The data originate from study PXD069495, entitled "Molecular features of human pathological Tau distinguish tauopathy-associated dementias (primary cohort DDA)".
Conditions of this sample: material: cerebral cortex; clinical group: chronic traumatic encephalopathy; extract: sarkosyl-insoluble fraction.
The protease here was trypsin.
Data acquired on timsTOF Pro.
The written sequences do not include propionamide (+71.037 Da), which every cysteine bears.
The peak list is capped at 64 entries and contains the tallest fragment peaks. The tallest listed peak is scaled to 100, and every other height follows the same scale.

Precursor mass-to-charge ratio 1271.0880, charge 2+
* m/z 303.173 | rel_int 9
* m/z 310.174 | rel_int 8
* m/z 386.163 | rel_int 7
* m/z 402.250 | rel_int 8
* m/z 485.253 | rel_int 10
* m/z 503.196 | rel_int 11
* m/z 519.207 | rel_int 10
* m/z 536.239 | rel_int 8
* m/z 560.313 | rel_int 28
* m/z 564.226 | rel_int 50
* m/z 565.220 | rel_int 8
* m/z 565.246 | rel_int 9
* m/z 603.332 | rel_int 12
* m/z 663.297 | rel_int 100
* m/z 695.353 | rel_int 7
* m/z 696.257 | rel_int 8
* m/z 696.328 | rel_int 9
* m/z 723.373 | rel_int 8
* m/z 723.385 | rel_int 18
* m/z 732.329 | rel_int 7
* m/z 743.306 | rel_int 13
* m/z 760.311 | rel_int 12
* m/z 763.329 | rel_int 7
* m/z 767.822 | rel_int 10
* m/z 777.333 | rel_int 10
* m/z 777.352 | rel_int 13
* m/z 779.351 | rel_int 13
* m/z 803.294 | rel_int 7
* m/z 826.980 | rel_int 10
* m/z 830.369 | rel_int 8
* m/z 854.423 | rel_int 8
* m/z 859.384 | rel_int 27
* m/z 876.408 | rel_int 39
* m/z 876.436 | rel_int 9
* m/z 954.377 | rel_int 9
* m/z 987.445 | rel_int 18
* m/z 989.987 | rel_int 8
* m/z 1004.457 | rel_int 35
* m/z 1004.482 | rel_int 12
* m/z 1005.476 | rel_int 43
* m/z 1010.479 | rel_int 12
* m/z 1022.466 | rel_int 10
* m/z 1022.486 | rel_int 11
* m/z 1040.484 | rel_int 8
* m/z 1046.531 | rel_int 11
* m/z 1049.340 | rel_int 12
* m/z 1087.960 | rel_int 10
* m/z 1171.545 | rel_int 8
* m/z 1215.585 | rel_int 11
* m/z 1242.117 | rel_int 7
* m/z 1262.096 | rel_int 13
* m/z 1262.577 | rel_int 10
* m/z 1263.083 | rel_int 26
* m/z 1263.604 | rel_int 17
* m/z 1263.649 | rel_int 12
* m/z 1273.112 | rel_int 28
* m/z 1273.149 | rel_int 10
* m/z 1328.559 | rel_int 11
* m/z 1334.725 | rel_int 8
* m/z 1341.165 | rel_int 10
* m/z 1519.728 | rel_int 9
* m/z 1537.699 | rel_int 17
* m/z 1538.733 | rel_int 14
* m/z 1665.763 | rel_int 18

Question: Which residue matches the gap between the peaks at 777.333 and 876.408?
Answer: The interval measures 99.075 and matches valine (V), residue mass 99.068.

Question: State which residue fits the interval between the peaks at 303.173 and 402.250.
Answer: They sit 99.077 apart, and that matches valine (V) (residue mass 99.068).

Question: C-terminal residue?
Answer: R, that is, arginine.

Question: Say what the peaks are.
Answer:
- 303.173: y2
- 402.250: y3
- 560.313: y5
- 564.226: b5
- 663.297: b6
- 723.373: y6
- 760.311: b7-NH3
- 777.333: b7
- 854.423: y7
- 859.384: b8-NH3
- 876.408: b8
- 987.445: b9-NH3
- 1004.457: b9
- 1022.486: y8-H2O
- 1040.484: y8
- 1262.096: parent-H2O++
- 1262.577: parent-NH3++
- 1263.083: parent-NH3++ isotope
- 1519.728: y13-H2O
- 1537.699: y13
- 1665.763: y14

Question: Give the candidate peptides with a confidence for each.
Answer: DGDYIVNVQPIDDGWMYGTVQR
Confidence in the match: 99%
Competing matches: none in contention

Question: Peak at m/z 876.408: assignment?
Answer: The ion b8 accounts for m/z 876.408: the first 8 residues (DGDYIVNV), charge 1+.

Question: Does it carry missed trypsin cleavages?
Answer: No site was missed.

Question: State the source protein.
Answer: Nebulette (NEBL, O76041), residues 977 to 998.

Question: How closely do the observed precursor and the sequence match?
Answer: Calc. m/z 1271.0894, error -1.1 ppm.